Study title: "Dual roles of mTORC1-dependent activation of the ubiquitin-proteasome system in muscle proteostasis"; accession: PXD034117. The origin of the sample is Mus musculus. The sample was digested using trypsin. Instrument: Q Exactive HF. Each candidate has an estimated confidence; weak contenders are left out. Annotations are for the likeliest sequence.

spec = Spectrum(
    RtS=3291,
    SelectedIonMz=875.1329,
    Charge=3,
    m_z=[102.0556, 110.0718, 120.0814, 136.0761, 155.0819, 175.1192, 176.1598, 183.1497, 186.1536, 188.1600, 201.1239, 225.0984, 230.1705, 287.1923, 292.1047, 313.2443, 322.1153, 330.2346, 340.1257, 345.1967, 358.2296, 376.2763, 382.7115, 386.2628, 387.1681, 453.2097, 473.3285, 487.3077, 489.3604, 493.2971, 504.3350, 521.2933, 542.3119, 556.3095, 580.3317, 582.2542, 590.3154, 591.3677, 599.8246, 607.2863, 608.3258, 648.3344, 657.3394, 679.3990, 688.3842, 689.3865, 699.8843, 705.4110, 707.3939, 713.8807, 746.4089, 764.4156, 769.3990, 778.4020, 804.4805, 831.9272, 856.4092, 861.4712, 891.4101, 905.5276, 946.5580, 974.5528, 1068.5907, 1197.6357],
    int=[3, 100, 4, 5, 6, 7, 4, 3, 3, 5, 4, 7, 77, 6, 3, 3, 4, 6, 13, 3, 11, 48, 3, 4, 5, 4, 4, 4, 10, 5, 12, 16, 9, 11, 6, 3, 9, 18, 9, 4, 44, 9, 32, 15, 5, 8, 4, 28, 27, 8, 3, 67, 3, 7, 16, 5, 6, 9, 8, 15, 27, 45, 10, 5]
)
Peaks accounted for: y1+ at 376.2763, y2+ at 504.3350, y3+ at 591.3677, y4+ at 705.4110, y5+ at 804.4805, y6+ at 905.5276, y7+ at 1068.5907, y8+ at 1197.6357, b1+ at 287.1923, b2+ at 358.2296, b3+ at 521.2933, b4+ at 608.3258, b5+ at 707.3939, b6+ at 764.4156, b7+ at 861.4712, b8+ at 974.5528, b9++ at 556.3095, b10++ at 599.8246, b11++ at 657.3394, b12++ at 713.8807, b13++ at 778.4020, y2-NH3+ at 487.3077, y4-NH3+ at 688.3842, b4-H2O+ at 590.3154, b5-H2O+ at 689.3865, b6-H2O+ at 746.4089, b11-H2O++ at 648.3344, b13-H2O++ at 769.3990, a2+ at 330.2346, a3+ at 493.2971, a4+ at 580.3317, a5+ at 679.3990, a8+ at 946.5580, int(GP) at 155.0819, int(TV) at 201.1239, int(HS) at 225.0984, int(HSD-H2O) at 322.1153, int(HSD) at 340.1257, int(LHSD) at 453.2097, E immonium at 102.0556, H immonium at 110.0718, Y immonium at 136.0761, tag ion at 230.1705
Top candidate: (tmt)-GAYSVGPLHSDLEYTVNSQK(tmt), 99%
Mods: a TMT 6/10/11-plex tag on the N-terminus and a TMT 6/10/11-plex tag on K20 | Molecular formula: C111[13C]8H185N27[15N]2O37 | Calculated mass: 2622.3695 Da | Mass error: +2.8 ppm | Explained intensity: 88% | Bonds covered: 19 of 19 | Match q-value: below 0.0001 | Residues whose order the peaks leave open: none